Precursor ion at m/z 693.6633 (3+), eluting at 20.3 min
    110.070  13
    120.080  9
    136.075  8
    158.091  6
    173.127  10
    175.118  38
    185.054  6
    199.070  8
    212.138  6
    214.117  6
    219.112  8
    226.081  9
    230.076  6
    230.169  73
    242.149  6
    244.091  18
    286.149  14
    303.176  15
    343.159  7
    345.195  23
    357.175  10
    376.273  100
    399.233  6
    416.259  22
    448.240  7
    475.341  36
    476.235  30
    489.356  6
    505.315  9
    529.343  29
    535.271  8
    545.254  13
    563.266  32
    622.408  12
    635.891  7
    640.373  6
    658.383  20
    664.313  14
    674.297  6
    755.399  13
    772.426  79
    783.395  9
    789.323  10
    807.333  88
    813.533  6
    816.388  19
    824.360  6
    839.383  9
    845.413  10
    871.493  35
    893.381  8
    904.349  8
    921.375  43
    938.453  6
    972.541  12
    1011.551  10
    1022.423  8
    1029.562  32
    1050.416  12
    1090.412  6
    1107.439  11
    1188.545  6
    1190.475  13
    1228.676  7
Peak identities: 175.118 (y1) | 303.176 (y2) | 416.259 (y3) | 529.343 (y4) | 658.383 (y5) | 772.426 (y6) | 871.493 (y7) | 972.541 (y8) | 1029.562 (y9) | 345.195 (b1) | 476.235 (b2) | 563.266 (b3) | 807.333 (b5) | 921.375 (b6) | 1050.416 (b7) | 1107.439 (b8) | 158.091 (y1-NH3) | 286.149 (y2-NH3) | 399.233 (y3-NH3) | 640.373 (y5-H2O) | 755.399 (y6-NH3) | 1011.551 (y9-H2O) | 545.254 (b3-H2O) | 674.297 (b4-H2O) | 789.323 (b5-H2O) | 904.349 (b6-NH3) | 1090.412 (b8-NH3) | 1190.475 (b9-H2O) | 448.240 (a2) | 535.271 (a3) | 893.381 (a6) | 1022.423 (a7) | 214.117 (internal-VN) | 226.081 (internal-NE-H2O) | 230.076 (internal-DN) | 242.149 (internal-LQ) | 244.091 (internal-NE) | 343.159 (internal-VNE) | 357.175 (internal-NEL) | 230.169 (whole tag)
Rank 1: (+229.16)-DMSEDNEGTVNELLQR
Confidence: 99%
PTMs: a TMT 6/10/11-plex tag on the N-terminus
Precursor mass error: -5.2 ppm
Backbone bonds with an ion: 14 of 15
Observed mass: 2077.968 Da
Order taken from the database: E4-D5

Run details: They suggest casein labelled with tandem mass tags (TMT) and measured in four runs, possibly as a method or standard test. Enzyme: trypsin. Note that fragmentation was by HCD.